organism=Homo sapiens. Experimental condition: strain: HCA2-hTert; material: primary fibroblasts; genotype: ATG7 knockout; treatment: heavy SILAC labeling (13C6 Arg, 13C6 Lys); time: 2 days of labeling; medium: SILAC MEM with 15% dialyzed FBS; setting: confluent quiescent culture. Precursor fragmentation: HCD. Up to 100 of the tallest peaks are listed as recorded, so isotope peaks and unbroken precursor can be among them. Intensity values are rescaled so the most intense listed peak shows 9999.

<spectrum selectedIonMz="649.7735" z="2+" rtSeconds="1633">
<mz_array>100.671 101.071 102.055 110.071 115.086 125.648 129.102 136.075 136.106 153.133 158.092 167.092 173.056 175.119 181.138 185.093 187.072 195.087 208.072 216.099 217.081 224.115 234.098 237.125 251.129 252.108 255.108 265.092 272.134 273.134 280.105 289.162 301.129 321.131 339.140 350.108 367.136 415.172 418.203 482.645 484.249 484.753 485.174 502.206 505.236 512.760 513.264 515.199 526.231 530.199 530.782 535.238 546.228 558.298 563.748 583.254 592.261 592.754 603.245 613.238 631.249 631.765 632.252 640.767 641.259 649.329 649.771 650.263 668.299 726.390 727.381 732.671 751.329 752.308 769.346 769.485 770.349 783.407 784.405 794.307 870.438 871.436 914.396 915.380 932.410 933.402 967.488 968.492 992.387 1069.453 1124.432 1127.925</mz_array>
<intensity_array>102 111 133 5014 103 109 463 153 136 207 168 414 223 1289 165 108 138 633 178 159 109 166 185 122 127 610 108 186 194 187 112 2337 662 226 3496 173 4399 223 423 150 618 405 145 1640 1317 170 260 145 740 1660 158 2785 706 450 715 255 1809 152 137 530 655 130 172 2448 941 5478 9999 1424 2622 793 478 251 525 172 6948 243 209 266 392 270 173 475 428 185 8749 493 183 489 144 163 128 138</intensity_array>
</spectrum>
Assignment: N(deam)GGHYTYSENR
Certainty: 0.99
Calculated mass: 1297.5323 Da; From protein: Parkinson disease protein 7 (PARK7, Q99497); Organism: Homo sapiens; Observed mass: 1297.532 Da
Assignments: 102.055: immonium E | 110.071: immonium H | 136.075: immonium Y | 158.092: y1-17 | 167.092: internal GH-28 | 173.056: b2 | 175.119: y1 | 195.087: internal GH | 217.081: internal SE | 252.108: internal GGH | 272.134: y2-17 | 273.134: internal HY-28 | 289.162: y2 | 301.129: internal HY | 339.140: a4 | 350.108: b4-17 | 367.136: b4 | 415.172: internal GGHY | 418.203: y3 | 502.206: a5 | 505.236: y4 | 526.231: y8-18^2 | 530.199: b5 | 535.238: y8^2 | 563.748: y9^2 | 583.254: y10-18^2 | 592.261: y10^2 | 613.238: b6-18 | 631.249: b6 | 632.252: b6 M+1 | 640.767: precursor-18^2 | 641.259: precursor-17^2 | 649.771: precursor^2 | 668.299: y5 | 751.329: y6-18 | 769.346: y6 | 770.349: y6 M+1 | 794.307: b7 | 914.396: y7-18 | 915.380: y7-17 | 932.410: y7 | 1124.432: b10